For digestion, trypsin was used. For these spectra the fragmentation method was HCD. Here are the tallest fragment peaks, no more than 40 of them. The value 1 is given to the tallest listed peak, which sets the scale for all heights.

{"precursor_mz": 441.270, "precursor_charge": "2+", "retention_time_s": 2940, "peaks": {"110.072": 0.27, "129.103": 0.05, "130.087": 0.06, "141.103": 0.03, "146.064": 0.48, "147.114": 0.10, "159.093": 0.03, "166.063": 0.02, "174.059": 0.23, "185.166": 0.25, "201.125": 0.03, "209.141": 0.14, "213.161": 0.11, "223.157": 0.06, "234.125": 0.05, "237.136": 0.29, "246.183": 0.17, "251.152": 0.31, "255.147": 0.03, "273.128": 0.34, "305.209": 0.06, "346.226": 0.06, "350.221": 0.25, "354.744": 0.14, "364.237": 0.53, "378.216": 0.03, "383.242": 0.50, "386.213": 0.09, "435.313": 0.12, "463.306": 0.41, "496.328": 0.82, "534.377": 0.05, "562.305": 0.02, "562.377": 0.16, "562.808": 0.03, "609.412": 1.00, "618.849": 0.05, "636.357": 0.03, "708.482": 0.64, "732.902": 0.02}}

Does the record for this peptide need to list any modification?
The answer is yes: acetylation on the N-terminus.

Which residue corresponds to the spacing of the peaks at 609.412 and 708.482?
Taking the difference yields 99.070, in agreement with valine (V), residue mass 99.068.

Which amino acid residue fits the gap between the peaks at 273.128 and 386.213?
The separation is 113.085, consistent with leucine or isoleucine (L/I) at residue mass 113.084.

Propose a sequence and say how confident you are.
(+42.01)-MVLLHVK
Match confidence: confident, 99%

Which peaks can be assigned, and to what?
  110.072 immonium H
  129.103 y1-H2O
  130.087 y1-NH3
  146.064 a1
  147.114 y1
  174.059 b1
  185.166 internal VL-CO
  209.141 internal HV-CO
  213.161 internal VL
  223.157 internal LH-CO
  237.136 internal HV
  246.183 y2
  251.152 internal LH
  273.128 b2
  305.209 y5++
  350.221 internal LHV
  354.744 y6++
  364.237 internal LLH
  383.242 y3
  386.213 b3
  463.306 internal VLLH
  496.328 y4
  609.412 y5
  636.357 b5
  708.482 y6

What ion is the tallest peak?
What appears at m/z 609.412 is y5, namely the last 5 residues (LLHVK), charge 1+.

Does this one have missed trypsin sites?
No site was missed.

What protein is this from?
Cilia- and flagella-associated protein 298 (CFAP298, P57076), residues 1 to 7.

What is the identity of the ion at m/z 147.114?
m/z 147.114, ion y1, the last residue (K), charge 1+.